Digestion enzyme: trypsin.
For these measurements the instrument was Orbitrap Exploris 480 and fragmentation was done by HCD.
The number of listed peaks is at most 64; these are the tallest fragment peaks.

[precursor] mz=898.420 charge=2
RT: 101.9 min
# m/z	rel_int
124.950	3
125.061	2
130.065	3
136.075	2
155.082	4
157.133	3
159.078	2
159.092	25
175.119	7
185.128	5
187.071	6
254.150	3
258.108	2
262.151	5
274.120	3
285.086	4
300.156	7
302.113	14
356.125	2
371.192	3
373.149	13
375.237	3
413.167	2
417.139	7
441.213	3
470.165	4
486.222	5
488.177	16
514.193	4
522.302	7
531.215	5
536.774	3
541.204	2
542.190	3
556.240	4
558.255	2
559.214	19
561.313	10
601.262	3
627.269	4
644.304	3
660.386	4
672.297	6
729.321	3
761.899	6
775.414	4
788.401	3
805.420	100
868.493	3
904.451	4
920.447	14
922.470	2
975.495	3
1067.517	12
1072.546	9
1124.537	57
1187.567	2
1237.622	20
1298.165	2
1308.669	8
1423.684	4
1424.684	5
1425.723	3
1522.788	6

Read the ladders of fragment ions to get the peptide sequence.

Precursor (2+) at m/z 898.420: neutral mass 1794.825 Da.

From the C-terminus, the y series, with water plus one proton (19.018) as its origin:
y1 175.119: +156.101 = R
y2 262.151: +87.032 = S
y3 375.237: +113.086 = L/I
y4 522.302: +147.065 = F
y 805.420: +283.118 = a gap consistent with P + W
y 920.447: +115.027 = D
y 1067.517: +147.070 = F
y 1124.537: +57.020 = G
y 1237.622: +113.085 = L/I
y 1308.669: +71.047 = A
y 1423.684: +115.015 = D
Gap from the last y ion to MH+: 372.15 = a gap consistent with W + W

In the b series, reading runs from the N-terminus and begins at a proton (1.007):
b 187.071: +186.064 = a gap consistent with W, or A + D, or E + G
b 373.149: +186.078 = W
b 488.177: +115.028 = D
b 559.214: +71.037 = A
b 672.297: +113.083 = L/I
b 729.321: +57.024 = G

Partial sequence: <186.064>WDALGFD<283.118>FLSR. Mass does not tell L from I, so L stands for either.

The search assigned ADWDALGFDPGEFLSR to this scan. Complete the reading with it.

186.064 Da is AD, whose residues add up to 186.064.
283.118 Da is PGE, whose residues add up to 283.117.
Peptide mass: 1794.821 Da (calculated).

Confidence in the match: 99%
Annotated peaks:
m/z 175.119: y1
m/z 262.151: y2
m/z 375.237: y3
m/z 522.302: y4
m/z 805.420: y7
m/z 920.447: y8
m/z 1067.517: y9
m/z 1124.537: y10
m/z 1237.622: y11
m/z 1308.669: y12
m/z 1423.684: y13
m/z 187.071: b2
m/z 373.149: b3
m/z 488.177: b4
m/z 559.214: b5
m/z 672.297: b6
m/z 729.321: b7
m/z 788.401: y7-NH3
m/z 470.165: b4-H2O
m/z 541.204: b5-H2O
m/z 159.078: a2
m/z 644.304: a6
m/z 155.082: int PG
m/z 157.133: int AL-CO
m/z 185.128: int AL
m/z 274.120: int DW-CO
m/z 300.156: int DAL
m/z 302.113: int DW
m/z 417.139: int DWD
m/z 159.092: immonium W
m/z 1424.684: y13 iso1